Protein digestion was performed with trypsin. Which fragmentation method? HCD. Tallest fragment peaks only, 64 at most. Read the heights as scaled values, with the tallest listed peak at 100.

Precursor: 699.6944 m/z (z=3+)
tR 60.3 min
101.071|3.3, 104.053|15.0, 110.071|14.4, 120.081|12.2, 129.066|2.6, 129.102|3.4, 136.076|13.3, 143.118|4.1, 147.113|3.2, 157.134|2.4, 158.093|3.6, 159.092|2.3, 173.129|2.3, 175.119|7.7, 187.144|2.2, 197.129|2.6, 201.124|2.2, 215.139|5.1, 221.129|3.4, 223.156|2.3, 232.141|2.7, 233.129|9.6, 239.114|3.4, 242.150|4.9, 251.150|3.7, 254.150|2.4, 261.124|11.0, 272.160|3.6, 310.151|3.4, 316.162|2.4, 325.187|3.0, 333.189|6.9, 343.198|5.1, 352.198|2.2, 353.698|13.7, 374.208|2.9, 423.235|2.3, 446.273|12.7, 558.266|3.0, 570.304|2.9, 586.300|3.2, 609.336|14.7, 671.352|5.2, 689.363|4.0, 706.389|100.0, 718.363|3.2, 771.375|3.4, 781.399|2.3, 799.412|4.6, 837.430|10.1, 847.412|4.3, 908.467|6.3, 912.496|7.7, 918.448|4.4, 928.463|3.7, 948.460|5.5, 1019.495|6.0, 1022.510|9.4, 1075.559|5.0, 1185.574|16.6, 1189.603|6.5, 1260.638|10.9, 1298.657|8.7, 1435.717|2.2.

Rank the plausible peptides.
AGITFATHLYNAMPYITGR
Confidence: 99%

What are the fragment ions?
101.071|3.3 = a2, 104.053|15.0 = Imm-M, 110.071|14.4 = Imm-H, 120.081|12.2 = Imm-F, 129.066|2.6 = b2, 129.102|3.4 = none, 136.076|13.3 = Imm-Y, 143.118|4.1 = none, 147.113|3.2 = none, 157.134|2.4 = none, 158.093|3.6 = y1-17, 159.092|2.3 = none, 173.129|2.3 = none, 175.119|7.7 = y1, 187.144|2.2 = int(IT-28), 197.129|2.6 = int(IT-18), 201.124|2.2 = none, 215.139|5.1 = int(IT), 221.129|3.4 = none, 223.156|2.3 = int(HL-28), 232.141|2.7 = y2, 233.129|9.6 = int(PY-28), 239.114|3.4 = int(TH), 242.150|4.9 = b3, 251.150|3.7 = int(HL), 254.150|2.4 = int(GIT-18), 261.124|11.0 = int(PY), 272.160|3.6 = int(GIT), 310.151|3.4 = int(ATH), 316.162|2.4 = y3-17, 325.187|3.0 = b4-18, 333.189|6.9 = y3, 343.198|5.1 = b4, 352.198|2.2 = int(THL), 353.698|13.7 = y6(2+), 374.208|2.9 = int(PYI), 423.235|2.3 = int(ATHL), 446.273|12.7 = y4, 558.266|3.0 = none, 570.304|2.9 = none, 586.300|3.2 = b11-18(2+), 609.336|14.7 = y5, 671.352|5.2 = none, 689.363|4.0 = y6-17, 706.389|100.0 = y6, 718.363|3.2 = y12(2+), 771.375|3.4 = none, 781.399|2.3 = b8-18, 799.412|4.6 = b8, 837.430|10.1 = y7, 847.412|4.3 = none, 908.467|6.3 = y8, 912.496|7.7 = b9, 918.448|4.4 = none, 928.463|3.7 = y16(2+), 948.460|5.5 = none, 1019.495|6.0 = none, 1022.510|9.4 = y9, 1075.559|5.0 = b10, 1185.574|16.6 = y10, 1189.603|6.5 = b11, 1260.638|10.9 = b12, 1298.657|8.7 = y11, 1435.717|2.2 = y12.

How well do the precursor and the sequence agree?
The calculated m/z equals 699.6911; accordingly, the error equals +4.8 ppm.

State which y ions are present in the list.
y1, y2, y3, y4, y5, y6, y7, y8, y9, y10, y11, y12 and y16.

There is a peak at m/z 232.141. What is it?
What appears at m/z 232.141 is y2, namely the last 2 residues (GR), charge 1+.